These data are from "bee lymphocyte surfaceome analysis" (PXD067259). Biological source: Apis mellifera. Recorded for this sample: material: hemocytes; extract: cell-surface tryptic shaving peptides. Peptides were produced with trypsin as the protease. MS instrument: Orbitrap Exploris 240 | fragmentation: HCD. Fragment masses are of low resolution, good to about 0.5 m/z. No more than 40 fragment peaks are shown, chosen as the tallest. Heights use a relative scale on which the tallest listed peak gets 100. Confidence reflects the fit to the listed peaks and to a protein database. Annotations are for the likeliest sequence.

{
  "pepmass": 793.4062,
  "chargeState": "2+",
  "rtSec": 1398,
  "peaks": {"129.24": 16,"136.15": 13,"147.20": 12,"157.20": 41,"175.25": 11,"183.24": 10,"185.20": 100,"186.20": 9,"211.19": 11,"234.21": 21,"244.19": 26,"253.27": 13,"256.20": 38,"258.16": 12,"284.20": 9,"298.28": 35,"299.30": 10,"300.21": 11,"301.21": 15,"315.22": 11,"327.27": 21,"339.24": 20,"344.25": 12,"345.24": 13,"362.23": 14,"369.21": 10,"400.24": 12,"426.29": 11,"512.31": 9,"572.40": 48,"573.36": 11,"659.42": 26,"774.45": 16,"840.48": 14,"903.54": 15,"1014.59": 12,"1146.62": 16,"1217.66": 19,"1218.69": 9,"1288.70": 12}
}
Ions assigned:
| m/z | ion |
|---|---|
| 147.20 | y1 +K |
| 234.21 | y2 +S |
| 362.23 | y3 +Q |
| 572.40 | y5 +PL |
| 659.42 | y6 +S |
| 774.45 | y7 +D |
| 903.54 | y8 +E |
| 1146.62 | y10 +DQ |
| 1217.66 | y11 +A |
| 1288.70 | y12 +A |
| 185.20 | b2 +IA |
| 298.28 | b3 +L |
| 369.21 | b4 +A |
| 1014.59 | b10 |
| 129.24 | y1-18 |
| 344.25 | y3-18 |
| 345.24 | y3-17 |
| 157.20 | a2 |
| 573.36 | y5+i |
| 1218.69 | y11+i |
Peptide: IALAADQEDSPLQSK
Posterior probability: 99%
Chemical formula: C67H112N18O26; Theoretical neutral mass: 1584.7995 Da; Error: -1.1 ppm; Bond coverage: 11 of 14; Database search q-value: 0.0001; Source protein: NPC intracellular cholesterol transporter 1 isoform X1 (LOC552375, A0A7M7MRQ0); Location: 346-360; Species: Apis mellifera; Stretches of unproven order: I1-A2, D6-Q7, P11-L12